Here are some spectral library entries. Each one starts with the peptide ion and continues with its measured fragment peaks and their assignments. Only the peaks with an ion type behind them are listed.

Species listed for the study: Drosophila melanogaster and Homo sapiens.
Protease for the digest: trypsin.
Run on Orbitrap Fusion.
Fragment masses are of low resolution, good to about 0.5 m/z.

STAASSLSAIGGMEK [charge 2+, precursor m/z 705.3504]
792.31 [1000] (y8)
1079.40 [876] (y11)
521.23 [708] (y5)
992.42 [592] (y10)
905.38 [438] (y9)
260.25 [436] (b3)
1080.35 [392] (y11 13C)
634.30 [375] (y6)
1150.42 [338] (y12)
793.34 [336] (y8 13C)
331.29 [262] (b4)
189.29 [242] (b2)
993.36 [236] (y10 13C)
464.26 [202] (y4)
1151.42 [167] (y12 13C)
906.36 [164] (y9 13C)
1221.44 [158] (y13)
522.24 [150] (y5 13C)
313.27 [120] (b4-18)
400.28 [118] (b5-18)
276.31 [101] (y2)
635.29 [90] (y6 13C)
1222.44 [82] (y13 13C)
147.36 [81] (y1)
407.28 [79] (y3)
418.25 [76] (b5)
258.32 [75] (y2-18)
303.30 [74] (a4)
Match confidence: 99%

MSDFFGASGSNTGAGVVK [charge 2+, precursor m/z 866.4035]
1104.45 [1000] (y13)
976.34 [693] (y11)
334.03 [685] (b3)
1105.44 [540] (y13 13C)
889.33 [491] (y10)
129.09 [485] (y1-18)
453.10 [451] (a4)
120.11 [372] (F immonium)
977.34 [361] (y11 13C)
832.24 [338] (y9)
1047.34 [327] (y12)
147.09 [285] (y1)
201.06 [258] (b2-18)
530.12 [238] (y6)
246.15 [235] (y2)
890.40 [194] (y10 13C)
1086.46 [192] (y13-18)
316.01 [185] (b3-18)
631.33 [180] (y7)
756.37 [174] (b7)
436.12 [171] (y10-18^2)
1251.48 [170] (y14)
958.37 [167] (y11-18)
Match confidence: 99%

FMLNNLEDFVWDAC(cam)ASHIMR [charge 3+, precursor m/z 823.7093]
120.08 [1000] (F immonium)
251.12 [626] (a2)
278.97 [469] (b2)
857.33 [409] (y7-17)
874.32 [380] (y7)
1060.29 [328] (y9)
945.38 [316] (y8)
869.15 [301] (y14^2 or b14-18^2)
159.03 [297] (W immonium)
1061.30 [261] (y9 13C)
643.18 [236] (y5)
175.05 [224] (y1)
1096.42 [217] (a9 or y18^2)
804.32 [214] (y13^2)
623.88 [211] (y10^2)
1246.33 [206] (y10)
858.29 [203] (y7-17 13C)
714.29 [195] (y6)
673.28 [179] (y11^2)
946.44 [179] (y8 13C)
1039.55 [178] (y17^2)
Match confidence: 99%